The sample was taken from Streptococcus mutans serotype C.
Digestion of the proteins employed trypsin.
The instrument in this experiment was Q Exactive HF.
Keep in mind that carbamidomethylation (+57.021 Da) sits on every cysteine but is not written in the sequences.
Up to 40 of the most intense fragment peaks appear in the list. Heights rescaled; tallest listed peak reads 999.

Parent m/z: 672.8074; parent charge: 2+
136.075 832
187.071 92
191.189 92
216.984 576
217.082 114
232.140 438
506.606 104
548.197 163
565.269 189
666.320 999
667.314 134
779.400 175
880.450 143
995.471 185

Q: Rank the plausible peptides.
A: EGYDTITAFDGR
P(correct): 0.99
Runners-up: none close

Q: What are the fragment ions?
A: y2 = 232.140, y5 = 565.269, y6 = 666.320, y7 = 779.400, y8 = 880.450, y9 = 995.471, b2 = 187.071, b5-H2O = 548.197, DT internal = 217.082, Imm-Y = 136.075

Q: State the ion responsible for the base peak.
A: The ion y6 accounts for m/z 666.320: the last 6 residues (TAFDGR), charge 1+.

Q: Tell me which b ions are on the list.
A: b2.

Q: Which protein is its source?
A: Transcriptional regulatory protein WalR (covR, Q93MY4), residues 24 to 35.

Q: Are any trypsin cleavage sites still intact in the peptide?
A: Missed sites: 0.